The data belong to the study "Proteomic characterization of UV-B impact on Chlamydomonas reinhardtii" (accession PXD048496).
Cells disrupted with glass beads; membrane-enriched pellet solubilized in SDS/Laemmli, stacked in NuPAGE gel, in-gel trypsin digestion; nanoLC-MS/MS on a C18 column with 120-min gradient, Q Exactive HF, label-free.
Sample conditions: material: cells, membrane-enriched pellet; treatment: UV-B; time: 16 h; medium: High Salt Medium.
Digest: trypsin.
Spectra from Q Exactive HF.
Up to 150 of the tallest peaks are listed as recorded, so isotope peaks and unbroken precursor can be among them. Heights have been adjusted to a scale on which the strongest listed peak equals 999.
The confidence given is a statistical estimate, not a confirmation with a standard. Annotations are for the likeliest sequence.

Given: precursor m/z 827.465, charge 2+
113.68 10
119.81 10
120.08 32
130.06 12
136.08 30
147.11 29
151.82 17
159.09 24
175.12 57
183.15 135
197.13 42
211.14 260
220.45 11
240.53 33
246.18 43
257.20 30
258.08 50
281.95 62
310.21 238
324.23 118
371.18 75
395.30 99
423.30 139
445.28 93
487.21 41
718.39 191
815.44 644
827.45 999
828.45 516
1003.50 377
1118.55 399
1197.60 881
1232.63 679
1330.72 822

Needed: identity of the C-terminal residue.
K, that is, lysine.

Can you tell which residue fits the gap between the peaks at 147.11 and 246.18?
A gap of 99.07 fits valine (V), residue mass 99.07.

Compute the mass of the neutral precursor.
1652.915 Da, which is the difference m/z − 1.00728 multiplied by 2.

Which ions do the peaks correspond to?
y1 +K 147.11, y2 +V 246.18, y4 +AQ 445.28, y6 +C[Carbamidomethyl]L 718.39, y7 +P 815.44, y10 +DTS 1118.55, b2 +IP 211.14, b3 +I 324.23, b4 +V 423.30, a2 183.15, int. PIV 310.21

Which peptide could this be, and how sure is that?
{"IPIVIDTSPC[Carbamidomethyl]LAQVK": "99%"}

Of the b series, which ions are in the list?
b2, b3 and b4.